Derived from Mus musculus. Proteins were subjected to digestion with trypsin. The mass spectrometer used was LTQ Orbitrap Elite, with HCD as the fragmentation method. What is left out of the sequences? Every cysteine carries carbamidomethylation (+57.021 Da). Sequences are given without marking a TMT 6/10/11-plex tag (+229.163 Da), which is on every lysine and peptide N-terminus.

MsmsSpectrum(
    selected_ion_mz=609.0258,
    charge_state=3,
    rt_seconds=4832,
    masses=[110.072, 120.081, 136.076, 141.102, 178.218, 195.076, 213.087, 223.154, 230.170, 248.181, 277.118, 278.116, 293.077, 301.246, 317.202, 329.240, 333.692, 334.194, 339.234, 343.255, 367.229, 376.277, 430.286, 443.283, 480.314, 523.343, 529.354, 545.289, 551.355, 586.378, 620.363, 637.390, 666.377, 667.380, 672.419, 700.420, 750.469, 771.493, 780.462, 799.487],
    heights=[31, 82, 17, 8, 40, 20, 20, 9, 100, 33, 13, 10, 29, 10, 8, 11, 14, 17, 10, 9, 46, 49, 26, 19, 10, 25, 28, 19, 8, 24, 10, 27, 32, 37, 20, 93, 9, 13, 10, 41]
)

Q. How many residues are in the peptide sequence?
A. 12 amino acid residues.

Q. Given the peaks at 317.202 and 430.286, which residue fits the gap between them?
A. Gap: 113.084 | Match: leucine or isoleucine (L/I) | Residue mass: 113.084

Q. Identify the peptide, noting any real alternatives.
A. SLVGNVFELNFK (very high)

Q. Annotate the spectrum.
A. immonium F = 120.081 | tag ion = 230.170 | int(FE) = 277.118 | b1 = 317.202 | y4-17(2+) = 367.229 | y1 = 376.277 | b2 = 430.286 | y2 = 523.343 | b3 = 529.354 | b4 = 586.378 | y3-17 = 620.363 | y3 = 637.390 | b5 = 700.420 | y4 = 750.469 | a6 = 771.493 | b6 = 799.487

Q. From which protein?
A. Dolichyl-diphosphooligosaccharide--protein glycosyltransferase subunit 2 (Rpn2, Q9DBG6), residues 326 to 337.

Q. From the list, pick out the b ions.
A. b1, b2, b3, b4, b5 and b6.

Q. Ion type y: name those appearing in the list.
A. y1, y2, y3 and y4.

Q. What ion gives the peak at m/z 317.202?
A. m/z 317.202: b1, the first residue (S), charge 1+.